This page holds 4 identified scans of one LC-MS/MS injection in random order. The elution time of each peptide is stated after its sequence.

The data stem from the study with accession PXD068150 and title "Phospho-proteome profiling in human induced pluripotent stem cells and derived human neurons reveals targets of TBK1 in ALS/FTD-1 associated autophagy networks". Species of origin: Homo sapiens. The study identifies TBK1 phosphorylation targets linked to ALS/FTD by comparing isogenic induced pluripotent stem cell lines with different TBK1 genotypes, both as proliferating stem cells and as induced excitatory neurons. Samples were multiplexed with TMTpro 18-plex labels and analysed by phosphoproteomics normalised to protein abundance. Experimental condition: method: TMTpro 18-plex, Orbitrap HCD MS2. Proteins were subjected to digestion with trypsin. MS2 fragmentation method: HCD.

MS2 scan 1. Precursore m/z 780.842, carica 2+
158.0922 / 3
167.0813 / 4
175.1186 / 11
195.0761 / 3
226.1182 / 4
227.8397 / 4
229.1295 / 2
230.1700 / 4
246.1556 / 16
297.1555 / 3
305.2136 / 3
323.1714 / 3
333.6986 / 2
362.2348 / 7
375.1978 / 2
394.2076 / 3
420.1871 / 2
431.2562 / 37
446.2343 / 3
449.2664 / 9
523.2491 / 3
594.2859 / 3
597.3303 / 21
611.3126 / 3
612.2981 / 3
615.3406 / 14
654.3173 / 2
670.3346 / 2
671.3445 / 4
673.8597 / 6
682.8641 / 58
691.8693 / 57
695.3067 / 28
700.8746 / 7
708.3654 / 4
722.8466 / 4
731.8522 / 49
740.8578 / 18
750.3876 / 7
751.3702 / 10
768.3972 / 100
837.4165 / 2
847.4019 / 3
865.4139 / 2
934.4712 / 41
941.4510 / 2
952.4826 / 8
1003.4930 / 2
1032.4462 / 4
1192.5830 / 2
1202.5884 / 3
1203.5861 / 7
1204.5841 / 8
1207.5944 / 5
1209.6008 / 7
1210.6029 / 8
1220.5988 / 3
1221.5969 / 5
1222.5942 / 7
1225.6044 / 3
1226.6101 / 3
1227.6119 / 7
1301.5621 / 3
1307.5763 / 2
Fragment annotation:
y1: 175.1186
y2: 246.1556
y3: 375.1978
y4: 446.2343
y6: 671.3445
y7: 768.3972
y9: 1032.4462
b1: 362.2348
y1-NH3: 158.0922
y2-NH3: 229.1295
y6-NH3: 654.3173
y7-H2O: 750.3876
y7-NH3: 751.3702
y8-H3PO4: 837.4165
y9-H3PO4: 934.4712
b2-H3PO4: 431.2562
b4-H3PO4: 695.3067
prec-H3PO4^2+: 731.8522
internal-PQ: 226.1182
internal-PQA: 297.1555
internal-PPQ: 323.1714
internal-PPQA: 394.2076
internal-PPQAE: 523.2491
internal-PPQAEA: 594.2859
intact tag: 305.2136
Rank 1: (tmtpro)-GS(ph)PS(ph)PPQAEAR (prob. 0.99)
RT: 106.2 min

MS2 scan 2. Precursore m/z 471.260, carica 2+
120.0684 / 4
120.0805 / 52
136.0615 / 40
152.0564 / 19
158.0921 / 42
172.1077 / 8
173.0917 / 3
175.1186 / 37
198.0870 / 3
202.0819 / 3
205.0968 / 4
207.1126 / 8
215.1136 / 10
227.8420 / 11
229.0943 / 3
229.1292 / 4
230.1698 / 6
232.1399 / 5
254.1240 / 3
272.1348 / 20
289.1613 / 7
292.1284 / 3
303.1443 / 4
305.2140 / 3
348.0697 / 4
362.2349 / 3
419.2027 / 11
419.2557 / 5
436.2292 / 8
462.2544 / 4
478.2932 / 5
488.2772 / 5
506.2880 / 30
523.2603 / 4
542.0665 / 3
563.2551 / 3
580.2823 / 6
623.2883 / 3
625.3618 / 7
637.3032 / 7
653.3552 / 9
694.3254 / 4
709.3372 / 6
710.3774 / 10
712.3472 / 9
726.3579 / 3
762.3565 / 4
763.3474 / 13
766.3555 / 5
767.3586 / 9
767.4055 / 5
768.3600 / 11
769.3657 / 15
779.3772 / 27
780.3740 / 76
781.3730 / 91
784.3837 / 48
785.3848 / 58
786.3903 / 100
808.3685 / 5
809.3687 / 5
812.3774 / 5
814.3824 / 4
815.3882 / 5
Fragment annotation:
y1: 175.1186
y2: 232.1399
y3: 289.1613
y4: 436.2292
y5: 523.2603
y6: 580.2823
b1: 362.2349
b2: 419.2557
b3: 506.2880
b4: 653.3552
b5: 710.3774
b6: 767.4055
y1-NH3: 158.0921
y2-NH3: 215.1136
y3-NH3: 272.1348
y4-NH3: 419.2027
y6-NH3: 563.2551
b3-H2O: 488.2772
a3: 478.2932
a4: 625.3618
prec-H2O^2+: 462.2544
internal-GSF: 292.1284
imm. F: 120.0805
intact tag: 305.2140
Rank 1: (tmtpro)-GGSFGGR (prob. 0.99)
RT: 77.8 min

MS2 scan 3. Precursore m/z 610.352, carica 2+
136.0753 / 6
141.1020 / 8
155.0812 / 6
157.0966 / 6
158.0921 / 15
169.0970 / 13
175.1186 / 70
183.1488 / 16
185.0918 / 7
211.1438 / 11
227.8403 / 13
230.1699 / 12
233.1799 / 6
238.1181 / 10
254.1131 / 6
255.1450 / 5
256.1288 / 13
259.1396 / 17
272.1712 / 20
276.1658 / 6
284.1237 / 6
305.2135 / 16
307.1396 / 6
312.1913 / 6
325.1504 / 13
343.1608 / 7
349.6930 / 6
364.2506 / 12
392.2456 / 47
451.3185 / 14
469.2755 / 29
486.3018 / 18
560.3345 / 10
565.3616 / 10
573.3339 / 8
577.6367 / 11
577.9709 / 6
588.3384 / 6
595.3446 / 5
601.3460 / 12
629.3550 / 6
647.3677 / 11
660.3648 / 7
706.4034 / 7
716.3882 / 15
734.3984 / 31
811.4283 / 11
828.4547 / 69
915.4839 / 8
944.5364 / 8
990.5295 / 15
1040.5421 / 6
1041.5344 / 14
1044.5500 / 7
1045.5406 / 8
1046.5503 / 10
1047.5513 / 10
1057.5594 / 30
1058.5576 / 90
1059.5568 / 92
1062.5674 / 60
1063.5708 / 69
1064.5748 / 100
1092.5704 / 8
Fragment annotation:
y1: 175.1186
y2: 276.1658
y4: 486.3018
y5: 573.3339
y6: 660.3648
y8: 828.4547
b1: 392.2456
b3: 560.3345
b4: 647.3677
b5: 734.3984
b7: 944.5364
y1-NH3: 158.0921
y2-NH3: 259.1396
y4-NH3: 469.2755
y8-NH3: 811.4283
b4-H2O: 629.3550
b5-H2O: 716.3882
a1: 364.2506
a5: 706.4034
prec-H2O^2+: 601.3460
internal-PAS-H2O: 238.1181
internal-PAS: 256.1288
internal-PLT: 312.1913
internal-PASS: 343.1608
intact tag: 305.2135
Rank 1: (tmtpro)-SPASSPLTR (prob. 0.99)
RT: 97.4 min

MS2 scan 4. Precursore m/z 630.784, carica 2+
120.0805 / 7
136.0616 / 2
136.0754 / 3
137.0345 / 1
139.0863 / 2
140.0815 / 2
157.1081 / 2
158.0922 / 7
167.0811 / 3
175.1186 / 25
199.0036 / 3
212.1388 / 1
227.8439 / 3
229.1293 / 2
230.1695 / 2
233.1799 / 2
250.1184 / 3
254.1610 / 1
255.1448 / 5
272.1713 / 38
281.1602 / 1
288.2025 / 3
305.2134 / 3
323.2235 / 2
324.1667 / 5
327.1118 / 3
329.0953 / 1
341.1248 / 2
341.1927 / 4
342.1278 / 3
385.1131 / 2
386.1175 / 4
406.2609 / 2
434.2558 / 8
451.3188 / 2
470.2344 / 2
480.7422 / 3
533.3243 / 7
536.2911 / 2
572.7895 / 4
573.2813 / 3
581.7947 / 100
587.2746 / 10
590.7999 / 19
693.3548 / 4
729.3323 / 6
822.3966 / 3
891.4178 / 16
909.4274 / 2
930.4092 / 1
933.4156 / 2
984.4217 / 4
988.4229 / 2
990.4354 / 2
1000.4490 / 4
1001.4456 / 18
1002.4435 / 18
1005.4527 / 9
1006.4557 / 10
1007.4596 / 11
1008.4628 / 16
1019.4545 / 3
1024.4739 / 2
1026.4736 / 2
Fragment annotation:
y1: 175.1186
y2: 272.1713
b1: 434.2558
b2: 533.3243
b3: 693.3548
b4: 822.3966
y1-H2O: 157.1081
y1-NH3: 158.0922
y2-H2O: 254.1610
y2-NH3: 255.1448
y3-H3PO4: 341.1927
y4-H3PO4: 470.2344
y6-H3PO4: 729.3323
b5-H3PO4: 891.4178
a1: 406.2609
prec-H3PO4^2+: 581.7947
intact tag: 305.2134
Rank 1: (tmtpro)-EVC(cam)ES(ph)PR (prob. 0.99)
RT: 90.5 min